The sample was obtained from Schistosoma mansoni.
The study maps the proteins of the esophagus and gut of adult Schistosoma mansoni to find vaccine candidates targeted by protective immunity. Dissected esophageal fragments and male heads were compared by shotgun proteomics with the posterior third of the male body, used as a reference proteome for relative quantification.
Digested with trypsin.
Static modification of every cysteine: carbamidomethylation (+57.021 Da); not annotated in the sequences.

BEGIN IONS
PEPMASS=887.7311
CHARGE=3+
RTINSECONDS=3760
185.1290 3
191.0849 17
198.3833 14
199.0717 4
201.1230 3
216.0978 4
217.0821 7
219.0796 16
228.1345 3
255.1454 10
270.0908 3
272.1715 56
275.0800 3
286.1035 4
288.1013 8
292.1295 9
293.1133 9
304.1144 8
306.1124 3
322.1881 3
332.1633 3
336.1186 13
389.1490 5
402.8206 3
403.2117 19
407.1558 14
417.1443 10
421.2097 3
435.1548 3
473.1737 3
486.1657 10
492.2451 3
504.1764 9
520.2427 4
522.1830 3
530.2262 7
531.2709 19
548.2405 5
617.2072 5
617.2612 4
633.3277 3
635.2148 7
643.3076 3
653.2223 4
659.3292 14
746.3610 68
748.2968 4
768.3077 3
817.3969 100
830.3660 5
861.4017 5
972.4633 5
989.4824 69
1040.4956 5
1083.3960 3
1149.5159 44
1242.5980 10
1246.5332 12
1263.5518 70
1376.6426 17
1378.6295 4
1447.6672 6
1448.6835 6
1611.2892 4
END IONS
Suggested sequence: SMSESMLIDGYALNCTAASQQMPR
Certainty: confident
Mods: only the fixed ones; Molecular formula: C108H177N31O39S4; Mass error: +0.4 ppm; Cleavages seen: 16 of 23; Residues the ladder does not order: S1-M2, L7-Y11, T16-A17, P23-R24
Annotation: 272.1715 y2, 403.2117 y3, 531.2709 y4, 659.3292 y5, 746.3610 y6, 817.3969 y7, 989.4824 y9, 1149.5159 y10, 1263.5518 y11, 1376.6426 y12, 1447.6672 y13, 219.0796 b2, 306.1124 b3, 435.1548 b4, 522.1830 b5, 653.2223 b6, 255.1454 y2-NH3, 972.4633 y9-NH3, 1246.5332 y11-NH3, 288.1013 b3-H2O, 417.1443 b4-H2O, 504.1764 b5-H2O, 635.2148 b6-H2O, 748.2968 b7-H2O, 191.0849 a2, 407.1558 a4, 185.1290 int. AL, 199.0717 int. SE-H2O, 216.0978 int. SQ, 217.0821 int. SE, 228.1345 int. LN, 275.0800 int. NC, 286.1035 int. SES-H2O, 292.1295 int. GYA, 304.1144 int. SES, 332.1633 int. SML, 336.1186 int. DGY